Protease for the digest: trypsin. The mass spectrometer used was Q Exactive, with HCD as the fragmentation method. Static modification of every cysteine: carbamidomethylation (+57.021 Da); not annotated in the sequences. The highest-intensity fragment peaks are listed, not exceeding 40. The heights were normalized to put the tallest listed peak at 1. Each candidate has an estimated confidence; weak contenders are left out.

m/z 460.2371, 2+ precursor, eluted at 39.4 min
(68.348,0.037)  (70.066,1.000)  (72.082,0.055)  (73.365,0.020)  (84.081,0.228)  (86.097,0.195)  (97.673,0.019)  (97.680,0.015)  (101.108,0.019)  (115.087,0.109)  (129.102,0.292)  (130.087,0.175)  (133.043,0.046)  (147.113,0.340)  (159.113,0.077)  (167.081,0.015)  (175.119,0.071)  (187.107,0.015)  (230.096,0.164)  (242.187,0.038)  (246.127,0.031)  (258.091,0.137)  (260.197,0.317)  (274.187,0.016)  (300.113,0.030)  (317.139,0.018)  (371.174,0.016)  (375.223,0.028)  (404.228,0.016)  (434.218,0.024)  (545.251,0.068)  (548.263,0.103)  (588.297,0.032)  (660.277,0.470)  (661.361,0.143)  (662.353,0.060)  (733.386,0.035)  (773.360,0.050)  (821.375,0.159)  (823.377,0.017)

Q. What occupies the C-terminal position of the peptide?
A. Lysine (K).

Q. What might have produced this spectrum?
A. CRLDDLK
Probability correct: 0.99

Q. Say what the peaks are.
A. {"immonium K-17": 84.081, "immonium L/I": 86.097, "immonium K": 101.108, "y1-18": 129.102, "y1-17": 130.087, "a1": 133.043, "y1": 147.113, "y2-18": 242.187, "y2": 260.197, "b2-17": 300.113, "b2": 317.139, "y3": 375.223, "b4": 545.251, "b5": 660.277, "b6": 773.360}

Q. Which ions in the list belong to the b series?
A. b2, b4, b5 and b6.

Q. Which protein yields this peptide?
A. Uncharacterized protein (LtaPh_2706400, A0A640KK59, Leishmania tarentolae), residues 725 to 731.

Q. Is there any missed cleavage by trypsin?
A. missed=1; after R2.

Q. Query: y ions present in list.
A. y1, y2 and y3.